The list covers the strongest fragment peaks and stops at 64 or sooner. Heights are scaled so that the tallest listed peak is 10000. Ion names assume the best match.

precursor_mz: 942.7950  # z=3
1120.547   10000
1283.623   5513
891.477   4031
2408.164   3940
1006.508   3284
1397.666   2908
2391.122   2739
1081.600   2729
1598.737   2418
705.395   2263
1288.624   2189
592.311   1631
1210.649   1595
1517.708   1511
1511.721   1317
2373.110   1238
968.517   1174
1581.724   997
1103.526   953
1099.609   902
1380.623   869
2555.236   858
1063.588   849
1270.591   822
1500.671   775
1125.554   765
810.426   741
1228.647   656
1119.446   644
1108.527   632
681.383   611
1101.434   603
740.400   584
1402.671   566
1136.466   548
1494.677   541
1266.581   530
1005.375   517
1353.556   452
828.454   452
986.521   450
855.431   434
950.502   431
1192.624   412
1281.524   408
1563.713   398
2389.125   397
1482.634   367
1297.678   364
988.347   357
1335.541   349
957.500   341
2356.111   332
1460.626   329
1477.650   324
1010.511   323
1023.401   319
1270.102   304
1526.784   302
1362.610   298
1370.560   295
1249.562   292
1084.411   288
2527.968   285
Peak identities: 592.311: y5; 705.395: y6; 891.477: y7; 1006.508: y8; 1120.547: y9; 1283.623: y10; 1397.666: y11; 1511.721: y12; 1598.737: y13; 2408.164: y20; 2555.236: y21; 986.521: b9; 1099.609: b10; 1228.647: b11; 1103.526: y9-NH3; 1266.581: y10-NH3; 1380.623: y11-NH3; 1494.677: y12-NH3; 1581.724: y13-NH3; 2391.122: y20-NH3; 740.400: b7-H2O; 855.431: b8-H2O; 968.517: b9-H2O; 1081.600: b10-H2O; 1210.649: b11-H2O; 1297.678: b12-H2O; 681.383: internal-PELDLI
Possible sequences:
1) GTLFPELDLIESNNYNDWLYANPK (prob. 99%)
Molecular formula: C130H188N30O41; Precursor mass error: +3.0 ppm; Backbone bonds with an ion: 13 of 23; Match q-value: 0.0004; Taxon: Clostridioides difficile; Order taken from the database: G1-L3, P5-L9, Y20-K24

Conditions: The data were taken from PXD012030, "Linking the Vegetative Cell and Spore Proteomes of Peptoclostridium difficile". The sample was sourced from Clostridioides difficile 630. Sample conditions: strain: 630; method: 15N metabolic labelling; ZIC-HILIC fractionation; nanoLC FT-ICR MS/MS. The proteins underwent trypsin digestion.